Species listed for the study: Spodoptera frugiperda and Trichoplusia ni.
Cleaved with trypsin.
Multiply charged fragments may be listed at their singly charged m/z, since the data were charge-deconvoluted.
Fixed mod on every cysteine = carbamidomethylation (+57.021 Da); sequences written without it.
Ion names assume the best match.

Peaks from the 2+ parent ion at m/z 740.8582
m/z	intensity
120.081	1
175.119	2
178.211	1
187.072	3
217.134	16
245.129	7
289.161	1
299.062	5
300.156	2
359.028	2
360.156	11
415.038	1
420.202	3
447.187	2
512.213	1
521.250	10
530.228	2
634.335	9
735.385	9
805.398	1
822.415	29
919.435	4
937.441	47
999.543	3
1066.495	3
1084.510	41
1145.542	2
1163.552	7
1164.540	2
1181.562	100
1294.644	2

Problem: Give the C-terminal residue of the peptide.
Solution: Arginine [R].

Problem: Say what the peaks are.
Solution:
imm F: 120.08
y1: 175.12
b2: 187.07
internal-PF-CO: 217.13
internal-PF: 245.13
y2: 289.16
b3: 300.16
internal-PFD: 360.16
y3: 420.20
internal-PFDS: 447.19
y4: 521.25
y5: 634.34
y6: 735.39
y7: 822.42
y8-H2O: 919.44
y8: 937.44
y9-H2O: 1066.50
y9: 1084.51
y10-H2O: 1163.55
y10-NH3: 1164.54
y10: 1181.56
y11: 1294.64

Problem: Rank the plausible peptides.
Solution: {"ADIPFDSTLTMNR": "99%"}

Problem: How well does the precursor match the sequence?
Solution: The calculated value is m/z 740.8587, and the resulting error is -0.6 ppm.

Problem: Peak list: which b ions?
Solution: b2 and b3.